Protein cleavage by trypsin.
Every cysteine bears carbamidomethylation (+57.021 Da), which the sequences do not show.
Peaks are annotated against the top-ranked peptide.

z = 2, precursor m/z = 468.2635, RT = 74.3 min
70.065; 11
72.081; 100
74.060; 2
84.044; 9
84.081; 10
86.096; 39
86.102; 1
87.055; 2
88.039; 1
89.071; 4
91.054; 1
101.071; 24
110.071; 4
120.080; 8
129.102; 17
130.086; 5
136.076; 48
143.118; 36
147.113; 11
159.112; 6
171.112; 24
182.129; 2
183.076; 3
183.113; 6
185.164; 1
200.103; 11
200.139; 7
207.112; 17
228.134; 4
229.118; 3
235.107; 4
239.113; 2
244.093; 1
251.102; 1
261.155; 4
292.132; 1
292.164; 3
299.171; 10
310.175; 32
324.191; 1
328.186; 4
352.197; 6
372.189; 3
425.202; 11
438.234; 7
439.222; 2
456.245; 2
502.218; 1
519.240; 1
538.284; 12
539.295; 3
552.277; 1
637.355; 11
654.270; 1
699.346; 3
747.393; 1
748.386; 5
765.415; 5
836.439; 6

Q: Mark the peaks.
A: 147.113 y1 +K, 310.175 y2 +Y, 425.202 y3 +D, 538.284 y4 +L, 637.355 y5 +V, 765.415 y6 +Q, 171.112 b2 +VA, 299.171 b3 +Q, 129.102 y1-H2O, 130.086 y1-NH3, 292.164 y2-H2O, 748.386 y6-NH3, 143.118 a2, 200.103 int(AQ), 200.139 int(QV-CO), 228.134 int(QV), 229.118 int(LD), 328.186 int(VLD), 456.245 int(QVLD), 72.081 imm. V, 84.044 imm. Q-NH3, 84.081 imm. K-NH3, 86.096 imm. L/I, 88.039 imm. D, 101.071 imm. Q, 136.076 imm. Y

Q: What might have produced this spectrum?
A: VAQVLDYK (prob. 99%)